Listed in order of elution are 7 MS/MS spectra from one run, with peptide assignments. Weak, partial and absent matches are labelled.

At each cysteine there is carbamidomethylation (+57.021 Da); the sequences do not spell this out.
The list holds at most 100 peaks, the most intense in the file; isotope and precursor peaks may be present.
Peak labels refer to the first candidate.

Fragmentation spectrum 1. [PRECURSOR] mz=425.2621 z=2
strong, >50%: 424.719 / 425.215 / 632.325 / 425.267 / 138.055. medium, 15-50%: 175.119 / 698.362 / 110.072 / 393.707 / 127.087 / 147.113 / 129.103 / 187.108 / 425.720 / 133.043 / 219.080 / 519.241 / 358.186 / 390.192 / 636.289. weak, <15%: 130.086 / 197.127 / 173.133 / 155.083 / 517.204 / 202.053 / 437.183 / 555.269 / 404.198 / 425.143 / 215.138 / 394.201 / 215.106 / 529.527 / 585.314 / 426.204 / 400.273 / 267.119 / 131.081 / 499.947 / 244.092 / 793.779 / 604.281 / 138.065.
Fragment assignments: none made
Shortlist: no confident match

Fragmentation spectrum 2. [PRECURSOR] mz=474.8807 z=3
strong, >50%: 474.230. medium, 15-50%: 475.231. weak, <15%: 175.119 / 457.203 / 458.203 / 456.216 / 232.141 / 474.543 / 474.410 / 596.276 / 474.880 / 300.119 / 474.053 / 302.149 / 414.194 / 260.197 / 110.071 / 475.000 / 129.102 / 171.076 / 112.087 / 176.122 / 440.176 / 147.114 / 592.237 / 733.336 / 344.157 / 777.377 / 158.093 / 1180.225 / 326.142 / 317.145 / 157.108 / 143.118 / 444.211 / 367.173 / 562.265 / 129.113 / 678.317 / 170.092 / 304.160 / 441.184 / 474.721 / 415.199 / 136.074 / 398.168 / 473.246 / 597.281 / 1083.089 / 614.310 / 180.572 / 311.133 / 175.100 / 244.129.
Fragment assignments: none made
Shortlist: none found

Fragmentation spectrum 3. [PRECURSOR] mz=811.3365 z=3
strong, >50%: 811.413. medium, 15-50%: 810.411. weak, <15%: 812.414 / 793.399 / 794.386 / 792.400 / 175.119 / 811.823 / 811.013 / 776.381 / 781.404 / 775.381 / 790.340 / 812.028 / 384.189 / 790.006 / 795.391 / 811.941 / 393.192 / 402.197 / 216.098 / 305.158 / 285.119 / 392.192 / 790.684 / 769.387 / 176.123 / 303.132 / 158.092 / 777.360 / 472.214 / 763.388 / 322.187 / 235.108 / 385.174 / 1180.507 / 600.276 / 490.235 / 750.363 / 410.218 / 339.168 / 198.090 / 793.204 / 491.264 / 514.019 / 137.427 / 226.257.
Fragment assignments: none made
Shortlist: none found

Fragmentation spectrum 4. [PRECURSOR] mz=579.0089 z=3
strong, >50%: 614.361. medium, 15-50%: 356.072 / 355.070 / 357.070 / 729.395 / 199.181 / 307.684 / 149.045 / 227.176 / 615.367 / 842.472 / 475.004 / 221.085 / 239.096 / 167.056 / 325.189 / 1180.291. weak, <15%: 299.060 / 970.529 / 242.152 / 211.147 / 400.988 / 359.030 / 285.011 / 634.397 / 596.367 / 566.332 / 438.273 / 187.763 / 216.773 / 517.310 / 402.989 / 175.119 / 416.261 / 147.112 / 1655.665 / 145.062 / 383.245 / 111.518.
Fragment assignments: none made
Shortlist: no peptide assigned

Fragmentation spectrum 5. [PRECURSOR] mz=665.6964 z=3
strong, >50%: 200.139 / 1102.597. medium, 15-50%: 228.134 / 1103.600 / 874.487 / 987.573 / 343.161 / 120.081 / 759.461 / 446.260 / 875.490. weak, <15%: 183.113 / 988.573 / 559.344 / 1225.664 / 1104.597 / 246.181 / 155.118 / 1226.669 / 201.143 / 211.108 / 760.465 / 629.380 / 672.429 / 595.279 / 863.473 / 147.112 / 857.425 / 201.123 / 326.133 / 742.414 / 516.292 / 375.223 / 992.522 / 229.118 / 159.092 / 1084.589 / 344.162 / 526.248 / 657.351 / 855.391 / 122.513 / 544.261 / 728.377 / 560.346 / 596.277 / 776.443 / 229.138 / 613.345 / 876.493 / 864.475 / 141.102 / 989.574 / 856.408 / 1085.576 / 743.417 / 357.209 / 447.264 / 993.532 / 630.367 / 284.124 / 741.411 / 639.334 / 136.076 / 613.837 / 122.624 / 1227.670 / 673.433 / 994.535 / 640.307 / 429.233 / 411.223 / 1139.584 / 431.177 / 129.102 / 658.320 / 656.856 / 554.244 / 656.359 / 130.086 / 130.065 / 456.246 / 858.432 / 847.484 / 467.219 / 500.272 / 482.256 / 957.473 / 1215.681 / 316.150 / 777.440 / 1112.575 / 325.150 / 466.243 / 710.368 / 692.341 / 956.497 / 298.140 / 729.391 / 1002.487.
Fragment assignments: none made
Shortlist: unknown
A peptide near this m/z would explain some peaks: NLDLDSIIAEVK, 2+, precursor 665.37. Ions: 147.112 y1; 228.134 b2; 246.181 y2; 343.161 b3; 375.223 y3; 446.260 y4; 456.246 b4; 559.344 y5; 672.429 y6; 759.461 y7; 874.487 y8; 987.573 y9; 1102.597 y10; 1215.681 y11

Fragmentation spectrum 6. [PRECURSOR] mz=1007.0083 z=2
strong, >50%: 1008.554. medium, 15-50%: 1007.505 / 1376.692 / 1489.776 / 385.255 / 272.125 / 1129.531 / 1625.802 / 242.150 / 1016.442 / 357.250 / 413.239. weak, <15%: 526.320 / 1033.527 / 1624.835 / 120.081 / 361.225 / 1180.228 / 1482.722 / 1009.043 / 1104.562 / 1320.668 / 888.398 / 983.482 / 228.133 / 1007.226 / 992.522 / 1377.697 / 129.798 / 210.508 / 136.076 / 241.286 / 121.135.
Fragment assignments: 888.398 y7; 1016.442 y8; 1129.531 y9; 1624.835 y14; 242.150 b3; 1489.776 b14-NH3; 120.081 Imm-F; 136.076 Imm-Y
Shortlist:
1) ALGFPEGLVIQAYFACEK 70%
2) none of these 30%

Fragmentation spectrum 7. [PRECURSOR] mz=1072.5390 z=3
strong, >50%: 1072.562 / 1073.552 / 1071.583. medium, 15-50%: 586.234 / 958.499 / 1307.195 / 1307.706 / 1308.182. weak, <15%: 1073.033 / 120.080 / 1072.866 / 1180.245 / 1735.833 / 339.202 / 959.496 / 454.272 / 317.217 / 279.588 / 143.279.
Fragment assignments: 317.217 y3; 958.499 y9; 1735.833 y16; 1307.195 y24++; 586.234 b5-NH3; 339.202 int LPQ; 959.496 y9 isotope; 1307.706 y24++ isotope
Shortlist:
1) QCSNLPSELPQLLPDLESHVPWASEALGK 60%
2) none of these 40%

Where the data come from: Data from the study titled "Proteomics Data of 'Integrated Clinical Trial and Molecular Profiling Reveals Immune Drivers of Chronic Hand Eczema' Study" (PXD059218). The sample material stems from Homo sapiens. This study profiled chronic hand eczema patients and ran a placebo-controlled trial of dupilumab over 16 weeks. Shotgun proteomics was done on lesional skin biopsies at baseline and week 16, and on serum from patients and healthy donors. 4-mm lesional hand skin biopsies (or serum); trypsin digestion; label-free shotgun LC-MS/MS on an Orbitrap Exploris 480. The sample was digested using trypsin. Instrument: Orbitrap Exploris 480; fragmentation: HCD.